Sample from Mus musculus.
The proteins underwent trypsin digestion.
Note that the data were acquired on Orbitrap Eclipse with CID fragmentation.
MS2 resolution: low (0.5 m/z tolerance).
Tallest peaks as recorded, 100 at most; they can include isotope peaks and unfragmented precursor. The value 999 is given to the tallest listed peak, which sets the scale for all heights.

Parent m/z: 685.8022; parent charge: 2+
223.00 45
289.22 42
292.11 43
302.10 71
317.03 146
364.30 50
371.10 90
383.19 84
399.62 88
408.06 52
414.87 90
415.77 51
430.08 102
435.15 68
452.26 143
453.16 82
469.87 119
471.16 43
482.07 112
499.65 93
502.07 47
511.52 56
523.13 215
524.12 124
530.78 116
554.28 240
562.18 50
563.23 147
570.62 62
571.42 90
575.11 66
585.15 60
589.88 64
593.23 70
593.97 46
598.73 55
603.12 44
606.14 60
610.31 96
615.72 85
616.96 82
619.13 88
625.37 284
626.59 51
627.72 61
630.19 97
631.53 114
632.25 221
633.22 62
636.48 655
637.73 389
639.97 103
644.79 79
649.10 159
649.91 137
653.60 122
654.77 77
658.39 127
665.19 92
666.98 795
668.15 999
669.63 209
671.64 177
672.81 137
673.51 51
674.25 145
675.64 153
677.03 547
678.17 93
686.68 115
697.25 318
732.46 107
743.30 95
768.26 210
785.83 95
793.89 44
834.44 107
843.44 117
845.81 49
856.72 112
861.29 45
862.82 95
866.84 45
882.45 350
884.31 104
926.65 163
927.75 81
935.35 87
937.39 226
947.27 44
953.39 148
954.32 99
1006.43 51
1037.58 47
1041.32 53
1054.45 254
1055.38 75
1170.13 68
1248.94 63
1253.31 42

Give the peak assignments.
y4 452.26
y5 523.13
y6 610.31
y7 697.25
y8 768.26
y9 882.45
y10 953.39
y11 1054.45
y12 2+ 563.23
y13 2+ 598.73
b4 317.03
b7 603.12
b8 674.25
b12 1006.43
y4-NH3 435.15
y6-NH3 593.23
y10-H2O 935.35
b6-H2O 471.16
b7-H2O 585.15
b9-H2O 743.30
a4 289.22
precursor-H2O 2+ 677.03
y10 isotope 954.32
y11 isotope 1055.38

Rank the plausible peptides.
SSAATANASSASCSR
How sure: near certain
Close rivals: none found

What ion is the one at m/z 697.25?
m/z 697.25 represents y7, namely the last 7 residues (SSASCSR), charge 1+.